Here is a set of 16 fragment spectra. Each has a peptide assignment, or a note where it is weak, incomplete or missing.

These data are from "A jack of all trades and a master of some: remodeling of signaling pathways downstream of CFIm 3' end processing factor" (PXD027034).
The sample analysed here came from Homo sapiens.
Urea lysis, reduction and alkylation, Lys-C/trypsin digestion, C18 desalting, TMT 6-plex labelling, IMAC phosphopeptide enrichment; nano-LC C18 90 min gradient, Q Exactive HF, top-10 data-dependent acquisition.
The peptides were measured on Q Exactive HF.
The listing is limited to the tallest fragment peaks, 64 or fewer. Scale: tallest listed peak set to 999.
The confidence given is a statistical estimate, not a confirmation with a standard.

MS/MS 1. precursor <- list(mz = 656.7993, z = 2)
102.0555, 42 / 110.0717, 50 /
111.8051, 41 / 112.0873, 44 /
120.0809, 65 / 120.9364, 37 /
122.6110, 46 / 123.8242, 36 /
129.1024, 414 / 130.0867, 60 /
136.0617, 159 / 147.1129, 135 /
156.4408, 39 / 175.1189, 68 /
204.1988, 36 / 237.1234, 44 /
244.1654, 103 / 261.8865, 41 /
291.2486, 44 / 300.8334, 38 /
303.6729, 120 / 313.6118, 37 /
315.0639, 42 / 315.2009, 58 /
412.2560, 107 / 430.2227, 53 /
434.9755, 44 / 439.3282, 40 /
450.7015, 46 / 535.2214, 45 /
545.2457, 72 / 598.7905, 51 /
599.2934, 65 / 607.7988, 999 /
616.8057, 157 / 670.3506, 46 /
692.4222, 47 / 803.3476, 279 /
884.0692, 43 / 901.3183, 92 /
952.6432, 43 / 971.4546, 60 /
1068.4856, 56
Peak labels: nothing assigned
First choice: not identified

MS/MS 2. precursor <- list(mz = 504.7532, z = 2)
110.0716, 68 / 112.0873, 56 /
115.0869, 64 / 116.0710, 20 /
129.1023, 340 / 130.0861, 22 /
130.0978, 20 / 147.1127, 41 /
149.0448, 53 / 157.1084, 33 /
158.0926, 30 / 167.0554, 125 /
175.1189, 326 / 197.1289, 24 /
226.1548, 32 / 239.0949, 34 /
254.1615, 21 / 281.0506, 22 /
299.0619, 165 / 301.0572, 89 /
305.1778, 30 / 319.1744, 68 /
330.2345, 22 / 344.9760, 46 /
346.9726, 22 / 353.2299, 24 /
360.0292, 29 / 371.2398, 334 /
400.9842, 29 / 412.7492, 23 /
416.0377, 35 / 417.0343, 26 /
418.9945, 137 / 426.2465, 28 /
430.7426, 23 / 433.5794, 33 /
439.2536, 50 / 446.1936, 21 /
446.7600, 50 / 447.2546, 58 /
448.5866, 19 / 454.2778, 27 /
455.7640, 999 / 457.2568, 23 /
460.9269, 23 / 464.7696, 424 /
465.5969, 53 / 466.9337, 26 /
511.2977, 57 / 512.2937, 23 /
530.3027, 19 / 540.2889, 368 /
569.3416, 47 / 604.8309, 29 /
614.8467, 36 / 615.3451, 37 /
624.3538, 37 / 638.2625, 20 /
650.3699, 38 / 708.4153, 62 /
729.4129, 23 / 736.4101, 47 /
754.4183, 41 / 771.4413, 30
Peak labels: nothing assigned
First choice: no peptide assigned

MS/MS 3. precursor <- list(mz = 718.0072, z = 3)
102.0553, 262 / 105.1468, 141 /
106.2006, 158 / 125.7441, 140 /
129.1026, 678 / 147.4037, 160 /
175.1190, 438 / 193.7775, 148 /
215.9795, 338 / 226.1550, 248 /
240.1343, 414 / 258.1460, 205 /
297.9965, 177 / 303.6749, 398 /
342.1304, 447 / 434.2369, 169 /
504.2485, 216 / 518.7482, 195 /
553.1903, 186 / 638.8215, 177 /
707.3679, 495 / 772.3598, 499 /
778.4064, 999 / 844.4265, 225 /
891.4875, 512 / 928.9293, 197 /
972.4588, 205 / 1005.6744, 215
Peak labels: nothing assigned
First choice: not identified

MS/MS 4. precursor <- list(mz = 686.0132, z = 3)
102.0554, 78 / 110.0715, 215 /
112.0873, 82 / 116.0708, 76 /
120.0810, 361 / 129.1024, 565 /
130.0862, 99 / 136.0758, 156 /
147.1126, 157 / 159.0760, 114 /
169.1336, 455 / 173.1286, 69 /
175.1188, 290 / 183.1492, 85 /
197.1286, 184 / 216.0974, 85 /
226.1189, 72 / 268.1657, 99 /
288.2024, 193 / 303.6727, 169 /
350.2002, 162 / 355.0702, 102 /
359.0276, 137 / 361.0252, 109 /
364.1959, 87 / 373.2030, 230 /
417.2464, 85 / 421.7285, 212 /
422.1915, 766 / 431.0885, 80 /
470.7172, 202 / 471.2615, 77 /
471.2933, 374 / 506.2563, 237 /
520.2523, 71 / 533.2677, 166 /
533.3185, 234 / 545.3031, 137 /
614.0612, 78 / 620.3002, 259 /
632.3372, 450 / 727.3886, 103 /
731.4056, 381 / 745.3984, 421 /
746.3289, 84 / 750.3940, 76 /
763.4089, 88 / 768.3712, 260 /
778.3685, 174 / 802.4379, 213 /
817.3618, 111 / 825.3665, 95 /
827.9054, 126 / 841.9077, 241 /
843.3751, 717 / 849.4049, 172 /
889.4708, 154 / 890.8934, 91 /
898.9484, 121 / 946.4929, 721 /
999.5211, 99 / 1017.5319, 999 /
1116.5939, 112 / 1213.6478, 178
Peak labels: nothing assigned
First choice: not identified

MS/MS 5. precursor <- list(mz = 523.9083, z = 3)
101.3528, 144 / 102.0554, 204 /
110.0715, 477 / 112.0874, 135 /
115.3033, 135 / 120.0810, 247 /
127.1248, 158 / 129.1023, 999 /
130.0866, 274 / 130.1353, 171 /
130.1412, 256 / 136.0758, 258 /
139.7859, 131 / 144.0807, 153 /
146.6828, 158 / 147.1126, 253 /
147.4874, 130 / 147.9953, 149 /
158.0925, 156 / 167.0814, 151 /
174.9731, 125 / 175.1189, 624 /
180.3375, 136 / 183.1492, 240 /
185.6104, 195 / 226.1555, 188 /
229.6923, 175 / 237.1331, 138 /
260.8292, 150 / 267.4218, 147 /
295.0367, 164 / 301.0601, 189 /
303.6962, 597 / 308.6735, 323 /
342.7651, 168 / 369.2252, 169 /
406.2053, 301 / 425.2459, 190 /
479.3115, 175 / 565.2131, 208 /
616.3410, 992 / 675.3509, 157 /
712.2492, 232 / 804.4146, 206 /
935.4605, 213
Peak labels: nothing assigned
First choice: unidentified

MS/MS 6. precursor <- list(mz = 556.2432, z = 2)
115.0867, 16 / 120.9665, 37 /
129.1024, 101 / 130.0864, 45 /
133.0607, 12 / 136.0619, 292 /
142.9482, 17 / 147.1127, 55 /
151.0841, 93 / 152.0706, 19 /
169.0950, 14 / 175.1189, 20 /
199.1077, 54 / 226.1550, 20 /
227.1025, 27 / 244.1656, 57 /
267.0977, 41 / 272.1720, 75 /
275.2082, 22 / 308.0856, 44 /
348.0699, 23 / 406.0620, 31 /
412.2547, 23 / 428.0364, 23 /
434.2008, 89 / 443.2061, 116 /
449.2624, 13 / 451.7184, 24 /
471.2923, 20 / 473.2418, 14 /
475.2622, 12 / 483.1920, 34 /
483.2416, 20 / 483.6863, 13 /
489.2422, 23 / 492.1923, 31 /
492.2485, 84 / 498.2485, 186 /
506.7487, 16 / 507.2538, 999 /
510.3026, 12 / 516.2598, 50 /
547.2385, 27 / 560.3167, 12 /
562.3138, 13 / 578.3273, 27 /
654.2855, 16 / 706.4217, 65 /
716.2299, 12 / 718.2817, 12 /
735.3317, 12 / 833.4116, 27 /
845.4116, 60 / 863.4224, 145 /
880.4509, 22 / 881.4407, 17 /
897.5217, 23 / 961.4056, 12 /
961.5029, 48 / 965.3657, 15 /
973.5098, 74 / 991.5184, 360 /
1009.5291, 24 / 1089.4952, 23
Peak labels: nothing assigned
First choice: unknown

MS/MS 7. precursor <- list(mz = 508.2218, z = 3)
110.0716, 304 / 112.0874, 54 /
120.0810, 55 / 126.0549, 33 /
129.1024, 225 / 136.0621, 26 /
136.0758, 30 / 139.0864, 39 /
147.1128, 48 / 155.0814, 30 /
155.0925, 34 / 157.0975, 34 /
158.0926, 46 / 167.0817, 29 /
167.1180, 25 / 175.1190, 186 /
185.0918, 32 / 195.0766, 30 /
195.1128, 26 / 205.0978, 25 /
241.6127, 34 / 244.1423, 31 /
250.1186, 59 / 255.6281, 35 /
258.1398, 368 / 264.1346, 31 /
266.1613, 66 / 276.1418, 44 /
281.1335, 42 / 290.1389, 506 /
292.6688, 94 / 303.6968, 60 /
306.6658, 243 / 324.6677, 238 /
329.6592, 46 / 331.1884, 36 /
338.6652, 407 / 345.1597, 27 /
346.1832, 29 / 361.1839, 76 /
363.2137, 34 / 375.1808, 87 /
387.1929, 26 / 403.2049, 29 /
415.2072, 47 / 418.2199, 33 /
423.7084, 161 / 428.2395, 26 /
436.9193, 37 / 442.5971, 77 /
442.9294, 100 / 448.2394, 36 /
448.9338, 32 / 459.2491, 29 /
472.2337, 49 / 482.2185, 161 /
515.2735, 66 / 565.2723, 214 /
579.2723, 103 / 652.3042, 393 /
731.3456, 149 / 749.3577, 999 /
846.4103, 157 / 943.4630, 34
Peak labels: nothing assigned
First choice: not identified

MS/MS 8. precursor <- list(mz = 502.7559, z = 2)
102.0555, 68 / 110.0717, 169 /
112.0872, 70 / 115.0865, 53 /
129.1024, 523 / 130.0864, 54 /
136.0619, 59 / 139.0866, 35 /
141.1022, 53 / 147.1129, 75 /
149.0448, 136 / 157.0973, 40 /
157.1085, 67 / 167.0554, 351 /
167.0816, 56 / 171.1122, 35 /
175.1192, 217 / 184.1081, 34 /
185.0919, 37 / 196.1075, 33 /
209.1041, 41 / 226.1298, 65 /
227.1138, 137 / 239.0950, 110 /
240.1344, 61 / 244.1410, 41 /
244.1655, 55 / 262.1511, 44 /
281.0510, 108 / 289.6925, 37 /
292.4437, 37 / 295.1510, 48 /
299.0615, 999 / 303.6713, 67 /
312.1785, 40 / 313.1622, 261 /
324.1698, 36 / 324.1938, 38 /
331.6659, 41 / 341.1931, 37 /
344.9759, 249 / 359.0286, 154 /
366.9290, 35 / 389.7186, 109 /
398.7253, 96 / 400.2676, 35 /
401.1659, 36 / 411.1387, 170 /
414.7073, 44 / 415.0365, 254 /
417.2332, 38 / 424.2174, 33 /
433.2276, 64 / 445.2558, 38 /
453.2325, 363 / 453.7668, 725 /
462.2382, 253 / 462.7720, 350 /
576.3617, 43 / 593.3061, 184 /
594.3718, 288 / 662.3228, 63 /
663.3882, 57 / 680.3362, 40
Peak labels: 147.1129 [y1+ +K]; 244.1655 [y2+ +P]; 400.2676 [y3+ +R]; 594.3718 [y5+ +PP]; 244.1410 [b2+ +SR]; 411.1387 [b3+ +S[Phospho]]; 129.1024 [y1-H2O+]; 130.0864 [y1-NH3+]; 226.1298 [b2-H2O+]; 227.1138 [b2-NH3+]; 313.1622 [b3-H3PO4+]; 453.7668 [p-H3PO4++]; 112.0872 [R-NH3 immonium]
First choice: SRS[Phospho]PPRPK (0.99)
Formula: C39H70N15O14P
Theoretical neutral mass: 1003.4964 Da
Intensity explained: 31%
Bond coverage: 5 of 7
Protein match: Splicing factor Cactin (CACTIN, Q8WUQ7)
Position in protein: 71-78
Taxon: Homo sapiens

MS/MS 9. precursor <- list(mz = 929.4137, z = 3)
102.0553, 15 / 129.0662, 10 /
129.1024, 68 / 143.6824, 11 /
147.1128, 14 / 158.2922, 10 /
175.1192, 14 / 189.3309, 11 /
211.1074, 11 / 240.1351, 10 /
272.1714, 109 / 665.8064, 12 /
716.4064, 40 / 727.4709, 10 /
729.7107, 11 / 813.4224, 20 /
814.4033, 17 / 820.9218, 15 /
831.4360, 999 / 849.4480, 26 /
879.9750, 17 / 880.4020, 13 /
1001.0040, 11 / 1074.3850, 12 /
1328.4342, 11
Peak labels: nothing assigned
First choice: not identified

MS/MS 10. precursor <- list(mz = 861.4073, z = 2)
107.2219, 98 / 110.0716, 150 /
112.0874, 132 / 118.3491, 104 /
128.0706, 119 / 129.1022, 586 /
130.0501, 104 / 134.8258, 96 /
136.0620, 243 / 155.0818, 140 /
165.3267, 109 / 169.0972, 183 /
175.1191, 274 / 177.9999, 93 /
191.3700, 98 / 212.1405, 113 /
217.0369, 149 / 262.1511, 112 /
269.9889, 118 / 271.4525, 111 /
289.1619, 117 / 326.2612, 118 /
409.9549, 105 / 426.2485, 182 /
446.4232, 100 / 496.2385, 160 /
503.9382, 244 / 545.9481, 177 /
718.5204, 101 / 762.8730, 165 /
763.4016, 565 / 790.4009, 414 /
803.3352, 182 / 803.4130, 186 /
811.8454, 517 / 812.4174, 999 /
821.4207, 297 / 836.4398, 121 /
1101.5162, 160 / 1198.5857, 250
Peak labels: nothing assigned
First choice: no confident match

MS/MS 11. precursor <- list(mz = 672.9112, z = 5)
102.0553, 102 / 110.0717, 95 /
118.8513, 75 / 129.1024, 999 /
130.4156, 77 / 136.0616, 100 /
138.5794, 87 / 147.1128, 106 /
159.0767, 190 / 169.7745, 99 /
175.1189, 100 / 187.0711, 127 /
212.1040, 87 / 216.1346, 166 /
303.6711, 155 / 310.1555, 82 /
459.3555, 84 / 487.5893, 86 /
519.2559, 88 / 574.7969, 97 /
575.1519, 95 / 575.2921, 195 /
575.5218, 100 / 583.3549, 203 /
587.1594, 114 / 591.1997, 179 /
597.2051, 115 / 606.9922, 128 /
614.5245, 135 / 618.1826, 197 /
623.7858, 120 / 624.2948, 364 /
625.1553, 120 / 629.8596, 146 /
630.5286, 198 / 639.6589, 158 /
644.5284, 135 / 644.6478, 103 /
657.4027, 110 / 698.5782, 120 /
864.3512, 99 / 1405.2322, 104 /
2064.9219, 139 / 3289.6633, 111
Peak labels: nothing assigned
First choice: no reliable match

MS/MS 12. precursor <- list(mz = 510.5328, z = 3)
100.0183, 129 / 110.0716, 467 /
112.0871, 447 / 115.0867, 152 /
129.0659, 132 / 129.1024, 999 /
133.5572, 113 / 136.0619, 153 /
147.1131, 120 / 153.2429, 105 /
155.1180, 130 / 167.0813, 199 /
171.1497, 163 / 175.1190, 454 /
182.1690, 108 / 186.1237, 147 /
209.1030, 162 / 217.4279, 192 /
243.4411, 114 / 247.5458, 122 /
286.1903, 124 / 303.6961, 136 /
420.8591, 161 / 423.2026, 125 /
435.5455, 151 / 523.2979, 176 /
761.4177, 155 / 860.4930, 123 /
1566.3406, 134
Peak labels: nothing assigned
First choice: no confident match

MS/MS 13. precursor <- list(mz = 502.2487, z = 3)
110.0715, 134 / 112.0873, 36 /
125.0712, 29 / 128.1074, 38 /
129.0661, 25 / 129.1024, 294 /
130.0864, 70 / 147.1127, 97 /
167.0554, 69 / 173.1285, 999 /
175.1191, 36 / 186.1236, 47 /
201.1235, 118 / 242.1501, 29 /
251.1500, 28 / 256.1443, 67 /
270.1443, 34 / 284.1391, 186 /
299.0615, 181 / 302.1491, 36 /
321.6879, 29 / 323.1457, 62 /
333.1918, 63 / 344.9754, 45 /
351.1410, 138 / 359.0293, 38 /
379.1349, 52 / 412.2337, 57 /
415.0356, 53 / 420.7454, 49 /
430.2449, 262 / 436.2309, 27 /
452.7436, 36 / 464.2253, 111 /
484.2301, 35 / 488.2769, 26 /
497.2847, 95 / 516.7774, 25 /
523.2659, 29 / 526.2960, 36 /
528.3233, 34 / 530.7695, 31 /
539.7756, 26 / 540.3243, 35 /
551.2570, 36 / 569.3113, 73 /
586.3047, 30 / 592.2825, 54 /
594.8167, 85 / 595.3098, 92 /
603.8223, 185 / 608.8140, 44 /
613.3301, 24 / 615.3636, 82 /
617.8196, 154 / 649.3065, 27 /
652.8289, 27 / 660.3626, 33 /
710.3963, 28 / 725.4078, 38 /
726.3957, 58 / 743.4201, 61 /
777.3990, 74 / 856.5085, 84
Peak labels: 147.1127 [y1+ +K]; 333.1918 [y2+ +W]; 430.2449 [y3+ +P]; 615.3636 [y5+ +GK]; 743.4201 [y6+ +Q]; 856.5085 [y7+ +L]; 497.2847 [y8++ +H]; 569.3113 [y10++ +SG]; 201.1235 [b2+ +SL]; 129.1024 [y1-H2O+]; 130.0864 [y1-NH3+]; 412.2337 [y3-H2O+]; 540.3243 [y4-H2O+]; 726.3957 [y6-NH3+]; 603.8223 [y11-H3PO4++]; 660.3626 [y12-H3PO4++]; 270.1443 [b3-H3PO4+]; 551.2570 [b6-H3PO4+]; 173.1285 [a2+]; 186.1236 [internal GK]; 242.1501 [internal LQ]; 251.1500 [internal HL]; 256.1443 [internal PW-CO]; 284.1391 [internal PW]; 436.2309 [internal GHLQ]; 110.0715 [H immonium]
First choice: SLS[Phospho]SGHLQGKPWK (0.95); SLSS[Phospho]GHLQGKPWK (0.05)
The peaks do not settle the modification site.
Formula: C64H102N19O21P
Theoretical neutral mass: 1503.7235 Da
Intensity explained: 62%
Bond coverage: 9 of 12
Protein match: Centrosomal protein of 41 kDa (CEP41, Q9BYV8)
Position in protein: 361-373
Taxon: Homo sapiens

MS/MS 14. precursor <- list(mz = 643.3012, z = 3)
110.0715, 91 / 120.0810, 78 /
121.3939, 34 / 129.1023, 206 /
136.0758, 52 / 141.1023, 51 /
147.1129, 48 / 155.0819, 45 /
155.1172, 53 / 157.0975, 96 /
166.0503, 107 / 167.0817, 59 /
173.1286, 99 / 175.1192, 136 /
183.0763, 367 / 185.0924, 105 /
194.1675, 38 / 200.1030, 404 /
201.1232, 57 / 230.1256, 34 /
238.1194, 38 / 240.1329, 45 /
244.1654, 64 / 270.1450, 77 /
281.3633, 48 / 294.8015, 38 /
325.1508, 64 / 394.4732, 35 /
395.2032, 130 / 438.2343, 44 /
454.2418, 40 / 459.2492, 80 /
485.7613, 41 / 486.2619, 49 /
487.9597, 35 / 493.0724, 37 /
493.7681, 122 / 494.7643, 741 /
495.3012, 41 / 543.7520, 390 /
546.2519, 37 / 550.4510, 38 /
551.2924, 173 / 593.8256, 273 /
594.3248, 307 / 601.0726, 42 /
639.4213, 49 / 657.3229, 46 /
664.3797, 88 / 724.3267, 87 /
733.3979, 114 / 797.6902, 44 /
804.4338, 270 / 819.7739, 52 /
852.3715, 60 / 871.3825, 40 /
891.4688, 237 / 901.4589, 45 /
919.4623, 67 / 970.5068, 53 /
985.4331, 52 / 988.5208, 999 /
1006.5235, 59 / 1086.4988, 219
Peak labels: nothing assigned
First choice: none found

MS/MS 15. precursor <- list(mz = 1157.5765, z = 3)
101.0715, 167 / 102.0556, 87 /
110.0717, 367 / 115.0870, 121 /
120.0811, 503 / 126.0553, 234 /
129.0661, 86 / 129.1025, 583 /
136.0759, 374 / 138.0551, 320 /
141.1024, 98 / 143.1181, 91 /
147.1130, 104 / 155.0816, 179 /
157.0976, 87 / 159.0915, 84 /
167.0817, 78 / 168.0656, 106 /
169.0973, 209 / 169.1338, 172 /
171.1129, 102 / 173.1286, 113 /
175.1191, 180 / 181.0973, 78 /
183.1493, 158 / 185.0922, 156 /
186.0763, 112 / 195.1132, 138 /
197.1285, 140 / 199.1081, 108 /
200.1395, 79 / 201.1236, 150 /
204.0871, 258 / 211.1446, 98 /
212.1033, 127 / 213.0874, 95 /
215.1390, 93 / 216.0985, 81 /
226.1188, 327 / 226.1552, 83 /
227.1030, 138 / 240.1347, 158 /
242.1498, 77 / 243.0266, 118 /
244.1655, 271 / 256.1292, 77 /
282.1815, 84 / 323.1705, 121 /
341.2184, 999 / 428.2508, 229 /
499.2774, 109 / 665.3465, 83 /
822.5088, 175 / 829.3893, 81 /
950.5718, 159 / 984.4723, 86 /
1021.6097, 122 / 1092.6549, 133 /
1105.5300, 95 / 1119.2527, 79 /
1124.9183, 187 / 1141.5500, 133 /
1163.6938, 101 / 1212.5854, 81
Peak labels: nothing assigned
First choice: unassigned

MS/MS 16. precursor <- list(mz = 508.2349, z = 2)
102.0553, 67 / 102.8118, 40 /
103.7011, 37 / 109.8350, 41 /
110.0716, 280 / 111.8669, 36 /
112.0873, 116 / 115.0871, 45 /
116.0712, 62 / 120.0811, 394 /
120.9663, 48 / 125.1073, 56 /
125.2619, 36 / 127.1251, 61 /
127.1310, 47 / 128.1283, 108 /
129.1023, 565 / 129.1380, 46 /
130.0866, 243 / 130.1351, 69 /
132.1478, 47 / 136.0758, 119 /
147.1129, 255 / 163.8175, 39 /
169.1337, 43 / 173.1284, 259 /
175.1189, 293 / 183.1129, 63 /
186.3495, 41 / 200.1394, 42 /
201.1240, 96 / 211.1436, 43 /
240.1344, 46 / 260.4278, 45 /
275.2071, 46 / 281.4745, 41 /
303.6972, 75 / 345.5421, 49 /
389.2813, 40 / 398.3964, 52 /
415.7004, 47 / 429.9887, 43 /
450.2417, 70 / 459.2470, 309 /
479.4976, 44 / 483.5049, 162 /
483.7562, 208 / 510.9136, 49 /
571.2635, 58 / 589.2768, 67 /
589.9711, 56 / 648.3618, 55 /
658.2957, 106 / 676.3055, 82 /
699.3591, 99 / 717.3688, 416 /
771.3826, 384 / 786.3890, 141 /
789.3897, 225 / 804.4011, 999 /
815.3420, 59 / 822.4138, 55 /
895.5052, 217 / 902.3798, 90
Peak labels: nothing assigned
First choice: unidentified